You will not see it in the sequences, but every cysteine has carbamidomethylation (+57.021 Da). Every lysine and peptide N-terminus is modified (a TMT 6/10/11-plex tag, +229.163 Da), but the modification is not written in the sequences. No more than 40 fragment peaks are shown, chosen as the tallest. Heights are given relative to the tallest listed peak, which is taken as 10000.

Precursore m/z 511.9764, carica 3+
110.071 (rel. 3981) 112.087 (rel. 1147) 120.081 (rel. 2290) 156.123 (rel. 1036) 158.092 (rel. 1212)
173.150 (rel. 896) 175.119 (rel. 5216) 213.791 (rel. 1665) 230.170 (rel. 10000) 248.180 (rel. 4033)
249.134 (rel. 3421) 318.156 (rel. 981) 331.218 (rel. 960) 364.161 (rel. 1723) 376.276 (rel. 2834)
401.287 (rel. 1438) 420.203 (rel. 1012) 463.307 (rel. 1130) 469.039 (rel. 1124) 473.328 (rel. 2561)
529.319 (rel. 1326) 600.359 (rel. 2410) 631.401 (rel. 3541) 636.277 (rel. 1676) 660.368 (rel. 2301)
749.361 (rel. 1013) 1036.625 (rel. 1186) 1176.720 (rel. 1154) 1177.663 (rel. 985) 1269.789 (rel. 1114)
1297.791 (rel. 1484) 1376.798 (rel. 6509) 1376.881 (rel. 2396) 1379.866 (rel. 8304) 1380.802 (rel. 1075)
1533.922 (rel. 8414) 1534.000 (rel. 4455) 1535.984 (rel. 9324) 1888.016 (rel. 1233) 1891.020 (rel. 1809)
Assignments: y1+ +K 376.276 | y2+ +S 463.307 | y4+ +PA 631.401 | b3+ +EGI 529.319 | b4+ +A 600.359 | a1+ 331.218 | prec+ 1533.922 | imm. R-NH3 112.087 | imm. F 120.081 | intact tag 230.170
Best match: EGIAFRPASK (0.90)
Mods: only the fixed ones
Molecular formula: C64[13C]8H118N16[15N]2O18
Theoretical neutral mass: 1532.9081 Da
Error: -0.4 ppm
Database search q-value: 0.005
Protein: Desmoglein-3 (DSG3, P32926)
Location: 379-388
Order taken from the database: E1-I3, F5-R6, P7-A8

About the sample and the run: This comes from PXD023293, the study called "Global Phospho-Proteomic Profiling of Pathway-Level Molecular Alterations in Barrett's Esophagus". The sample was prepared from Homo sapiens. Sample conditions: material: esophageal biopsy; multiplexed: Barrett's esophagus, paired adjacent normal and non-Barrett's control biopsies. Enzyme used for proteolysis: trypsin. Note that the instrument was Q Exactive HF-X. Peaks come from MaxQuant's processed lists, in which most multiply charged fragments are given as 1+.